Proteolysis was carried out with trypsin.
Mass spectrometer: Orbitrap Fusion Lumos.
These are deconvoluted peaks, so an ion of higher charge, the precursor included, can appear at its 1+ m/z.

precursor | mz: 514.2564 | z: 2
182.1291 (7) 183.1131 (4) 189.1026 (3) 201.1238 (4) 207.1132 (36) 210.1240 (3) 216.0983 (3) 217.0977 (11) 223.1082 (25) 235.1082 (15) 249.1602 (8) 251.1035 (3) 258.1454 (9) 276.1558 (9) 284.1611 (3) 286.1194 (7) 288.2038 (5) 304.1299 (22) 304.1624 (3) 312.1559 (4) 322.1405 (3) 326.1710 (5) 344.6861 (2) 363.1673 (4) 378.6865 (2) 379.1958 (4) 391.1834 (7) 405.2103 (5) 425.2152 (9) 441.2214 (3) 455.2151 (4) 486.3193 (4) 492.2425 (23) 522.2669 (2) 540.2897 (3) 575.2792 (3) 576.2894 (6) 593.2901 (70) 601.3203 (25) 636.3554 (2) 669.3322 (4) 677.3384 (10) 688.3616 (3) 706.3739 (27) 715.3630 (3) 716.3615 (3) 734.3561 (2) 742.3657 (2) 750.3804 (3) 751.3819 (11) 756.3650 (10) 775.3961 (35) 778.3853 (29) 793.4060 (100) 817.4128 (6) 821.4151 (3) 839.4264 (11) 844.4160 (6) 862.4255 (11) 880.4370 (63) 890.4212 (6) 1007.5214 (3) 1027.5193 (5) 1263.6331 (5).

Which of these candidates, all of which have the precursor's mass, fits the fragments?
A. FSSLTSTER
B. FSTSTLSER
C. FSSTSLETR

Answer: A
The matched b and y ions number 9 for A, 5 for B and 7 for C.

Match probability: 0.99
Fragment assignments: 793.41 = y7; 593.29 = y5; 880.44 = y8; 207.11 = a2; 775.40 = y7-H2O; 706.37 = y6; 492.24 = y4; 304.13 = b3-H2O; 235.11 = b2; 217.10 = b2-H2O; 862.43 = y8-H2O; 405.21 = y3; 1027.52 = precursor; 201.12 = int. SL; 183.11 = int. SL-H2O; 304.16 = y2; 688.36 = y6-H2O; 575.28 = y5-H2O; 322.14 = b3; 344.69 = y6-H2O^2